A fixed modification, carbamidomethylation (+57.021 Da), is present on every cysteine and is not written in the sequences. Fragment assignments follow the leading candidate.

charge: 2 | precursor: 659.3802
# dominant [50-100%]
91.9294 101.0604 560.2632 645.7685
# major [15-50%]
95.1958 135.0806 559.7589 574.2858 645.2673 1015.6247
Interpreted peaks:
- b6, 574.29
- y9, 1015.62
Proposed peptide: SSQIGTSQLLKR (prob. 0.60); or anything else (prob. 0.40)
Neutral mass: 1316.746 Da

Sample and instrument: Derived from Mus musculus. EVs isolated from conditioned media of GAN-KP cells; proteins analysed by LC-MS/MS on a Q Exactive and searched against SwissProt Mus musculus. The proteins underwent trypsin digestion. Mass spectrometer used: Q Exactive.